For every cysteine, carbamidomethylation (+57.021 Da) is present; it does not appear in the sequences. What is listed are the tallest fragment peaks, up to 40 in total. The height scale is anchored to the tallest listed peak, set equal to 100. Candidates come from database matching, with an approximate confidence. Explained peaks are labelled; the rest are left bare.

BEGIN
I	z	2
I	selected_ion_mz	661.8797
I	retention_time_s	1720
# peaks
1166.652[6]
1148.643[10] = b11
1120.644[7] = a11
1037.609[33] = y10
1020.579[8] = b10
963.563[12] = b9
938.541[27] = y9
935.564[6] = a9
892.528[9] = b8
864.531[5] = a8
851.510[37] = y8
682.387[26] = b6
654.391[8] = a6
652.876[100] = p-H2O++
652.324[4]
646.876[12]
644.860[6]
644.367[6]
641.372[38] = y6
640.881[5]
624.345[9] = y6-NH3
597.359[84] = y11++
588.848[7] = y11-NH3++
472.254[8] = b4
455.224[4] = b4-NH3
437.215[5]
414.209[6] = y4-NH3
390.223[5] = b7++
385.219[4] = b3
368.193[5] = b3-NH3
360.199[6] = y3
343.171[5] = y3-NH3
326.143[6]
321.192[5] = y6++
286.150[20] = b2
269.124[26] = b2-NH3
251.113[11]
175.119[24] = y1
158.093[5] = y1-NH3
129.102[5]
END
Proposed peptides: {"ERVSPLPLAGQR": "99%"}
Modifications: none | Elemental formula: C57H99N19O17 | Calculated mass: 1321.7466 Da | Order taken from the database: P5-L6

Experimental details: The sample: run type: standard. Note that fragmentation was by HCD. The sample consists of synthetic peptides.